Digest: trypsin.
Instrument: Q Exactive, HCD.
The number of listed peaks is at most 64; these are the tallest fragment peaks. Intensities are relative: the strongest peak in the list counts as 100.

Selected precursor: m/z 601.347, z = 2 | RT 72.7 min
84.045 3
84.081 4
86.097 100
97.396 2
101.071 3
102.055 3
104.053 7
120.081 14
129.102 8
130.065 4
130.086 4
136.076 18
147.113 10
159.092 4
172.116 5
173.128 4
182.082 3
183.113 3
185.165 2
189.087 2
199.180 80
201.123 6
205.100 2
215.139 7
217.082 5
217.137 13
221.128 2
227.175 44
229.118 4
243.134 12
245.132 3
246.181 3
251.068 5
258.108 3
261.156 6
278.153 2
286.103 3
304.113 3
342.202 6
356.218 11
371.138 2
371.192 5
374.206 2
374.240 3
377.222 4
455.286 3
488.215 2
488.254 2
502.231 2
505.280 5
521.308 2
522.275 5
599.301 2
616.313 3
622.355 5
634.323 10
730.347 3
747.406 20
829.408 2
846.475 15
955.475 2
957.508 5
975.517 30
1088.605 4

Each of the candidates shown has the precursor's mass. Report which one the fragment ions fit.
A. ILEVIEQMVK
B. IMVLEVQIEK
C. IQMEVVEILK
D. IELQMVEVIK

Option: A; peptide: ILEVIEQMVK.

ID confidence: 0.99
Peak identities: 84.045 = E-H2O immonium | 84.081 = K-NH3 immonium | 86.097 = L/I immonium | 101.071 = Q immonium | 102.055 = E immonium | 104.053 = M immonium | 129.102 = y1-H2O | 130.086 = y1-NH3 | 147.113 = y1 | 199.180 = a2 | 201.123 = internal-EV-CO | 215.139 = internal-LE-CO | 227.175 = b2 | 229.118 = internal-EV | 243.134 = internal-LE | 246.181 = y2 | 258.108 = internal-EQ | 342.202 = internal-LEV | 356.218 = b3 | 371.192 = internal-IEQ | 374.206 = y6²⁺ | 377.222 = y3 | 455.286 = b4 | 488.215 = internal-EQMV | 502.231 = internal-IEQM | 505.280 = y4 | 616.313 = y5-H2O | 634.323 = y5 | 747.406 = y6 | 846.475 = y7 | 957.508 = y8-H2O | 975.517 = y8 | 1088.605 = y9